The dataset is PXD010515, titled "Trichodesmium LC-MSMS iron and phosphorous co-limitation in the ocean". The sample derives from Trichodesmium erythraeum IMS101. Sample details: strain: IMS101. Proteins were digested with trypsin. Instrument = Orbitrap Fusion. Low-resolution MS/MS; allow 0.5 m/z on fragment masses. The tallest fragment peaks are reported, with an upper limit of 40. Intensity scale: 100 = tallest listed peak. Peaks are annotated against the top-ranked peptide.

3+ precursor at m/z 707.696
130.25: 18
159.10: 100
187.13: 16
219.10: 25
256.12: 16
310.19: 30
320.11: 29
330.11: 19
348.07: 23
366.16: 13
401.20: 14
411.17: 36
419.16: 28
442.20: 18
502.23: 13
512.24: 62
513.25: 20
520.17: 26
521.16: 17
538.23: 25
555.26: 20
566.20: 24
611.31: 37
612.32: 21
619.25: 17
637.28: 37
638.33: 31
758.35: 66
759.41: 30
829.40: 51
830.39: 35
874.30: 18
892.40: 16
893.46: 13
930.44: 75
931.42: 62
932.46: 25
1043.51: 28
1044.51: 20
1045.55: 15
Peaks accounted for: 310.19 = y2+ +YK, 411.17 = y3+ +T, 512.24 = y4+ +T, 611.31 = y5+ +V, 758.35 = y6+ +F, 829.40 = y7+ +A, 930.44 = y8+ +T, 1043.51 = y9+ +L, 348.07 = b3+ +VTM[Oxidation], 419.16 = b4+ +A, 566.20 = b5+ +F, 637.28 = b6+ +A, 892.40 = b9+ +PGT, 330.11 = b3-H2O+, 401.20 = b4-H2O+, 619.25 = b6-H2O+, 320.11 = a3+, 538.23 = a5+, 159.10 = immonium W, 513.25 = y4+ M+1, 759.41 = y6+ M+1, 1044.51 = y9+ M+1
Leading candidate: VTM[Oxidation]AFAPGTWLTAFVTTYK
Confidence: 99%
PTMs: oxidation on M3 | Monoisotopic mass: 2120.0652 Da | Share of listed intensity explained: 66% | From protein: Uncharacterized protein (Tery_3572, Q10YL8) | Location: 54-72 | Residues whose order the peaks leave open: V1-M3, P7-T9, Y18-K19